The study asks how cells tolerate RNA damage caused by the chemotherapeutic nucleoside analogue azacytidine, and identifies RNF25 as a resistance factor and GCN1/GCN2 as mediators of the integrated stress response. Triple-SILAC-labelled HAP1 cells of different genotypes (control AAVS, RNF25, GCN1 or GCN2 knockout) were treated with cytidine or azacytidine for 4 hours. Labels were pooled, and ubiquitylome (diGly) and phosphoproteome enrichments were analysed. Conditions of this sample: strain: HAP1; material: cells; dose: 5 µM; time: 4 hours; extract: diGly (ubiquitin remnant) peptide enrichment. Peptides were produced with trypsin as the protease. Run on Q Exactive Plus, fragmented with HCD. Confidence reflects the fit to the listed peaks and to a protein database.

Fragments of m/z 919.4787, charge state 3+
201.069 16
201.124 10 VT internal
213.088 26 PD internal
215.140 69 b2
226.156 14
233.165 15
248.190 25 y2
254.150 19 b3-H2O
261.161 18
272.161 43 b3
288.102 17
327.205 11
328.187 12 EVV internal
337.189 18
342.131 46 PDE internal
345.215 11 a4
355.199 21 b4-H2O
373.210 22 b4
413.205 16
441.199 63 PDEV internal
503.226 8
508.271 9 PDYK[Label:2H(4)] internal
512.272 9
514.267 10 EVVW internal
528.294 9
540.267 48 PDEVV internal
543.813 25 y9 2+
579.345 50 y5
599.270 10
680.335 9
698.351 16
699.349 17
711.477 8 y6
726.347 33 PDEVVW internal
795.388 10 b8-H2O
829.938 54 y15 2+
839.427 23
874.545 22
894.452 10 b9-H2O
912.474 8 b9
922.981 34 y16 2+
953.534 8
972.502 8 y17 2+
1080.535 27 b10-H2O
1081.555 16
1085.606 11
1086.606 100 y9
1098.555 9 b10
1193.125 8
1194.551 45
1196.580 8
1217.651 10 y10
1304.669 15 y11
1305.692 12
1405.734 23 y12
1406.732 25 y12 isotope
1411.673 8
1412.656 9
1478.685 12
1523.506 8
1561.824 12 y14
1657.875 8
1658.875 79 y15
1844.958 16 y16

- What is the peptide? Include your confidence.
  TLGTPDEVVWPGVTSMPDYK[Label:2H(4)]PSFPK[Label:2H(4)] (prob. 0.99)